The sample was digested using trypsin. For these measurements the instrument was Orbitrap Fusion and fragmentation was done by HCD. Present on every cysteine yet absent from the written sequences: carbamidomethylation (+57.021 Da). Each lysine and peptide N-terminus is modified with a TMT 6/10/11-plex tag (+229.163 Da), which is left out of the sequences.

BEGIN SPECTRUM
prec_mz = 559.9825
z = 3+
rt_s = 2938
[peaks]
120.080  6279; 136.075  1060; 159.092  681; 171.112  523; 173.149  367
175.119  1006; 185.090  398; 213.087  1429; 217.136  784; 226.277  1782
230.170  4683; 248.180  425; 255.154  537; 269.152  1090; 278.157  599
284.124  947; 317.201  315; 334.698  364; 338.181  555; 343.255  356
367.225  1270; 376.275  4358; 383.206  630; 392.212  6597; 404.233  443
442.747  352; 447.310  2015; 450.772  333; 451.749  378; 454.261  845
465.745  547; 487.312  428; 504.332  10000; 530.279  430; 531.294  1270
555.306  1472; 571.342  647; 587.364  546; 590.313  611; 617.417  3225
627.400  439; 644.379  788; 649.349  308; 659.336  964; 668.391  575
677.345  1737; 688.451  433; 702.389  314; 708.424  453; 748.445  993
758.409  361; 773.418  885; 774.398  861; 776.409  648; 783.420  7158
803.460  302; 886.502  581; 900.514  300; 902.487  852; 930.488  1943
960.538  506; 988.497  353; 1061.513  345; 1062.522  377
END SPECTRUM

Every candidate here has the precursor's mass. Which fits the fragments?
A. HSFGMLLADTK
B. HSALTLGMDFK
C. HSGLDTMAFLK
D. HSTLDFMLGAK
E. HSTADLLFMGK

Choice D, HSTLDFMLGAK.

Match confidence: 99%
Identified fragments: 376.28 (y1), 447.31 (y2), 504.33 (y3), 617.42 (y4), 748.45 (y5), 367.23 (b1), 454.26 (b2), 555.31 (b3), 278.16 (b3^2), 668.39 (b4), 334.70 (b4^2), 783.42 (b5), 392.21 (b5^2), 930.49 (b6), 465.75 (b6^2), 1061.51 (b7), 487.31 (y3-NH3), 269.15 (b3-H2O^2), 383.21 (b5-H2O^2), 902.49 (a6), 171.11 (int. LG), 120.08 (F immonium), 230.17 (cleaved tag), 1062.52 (b7 isotope)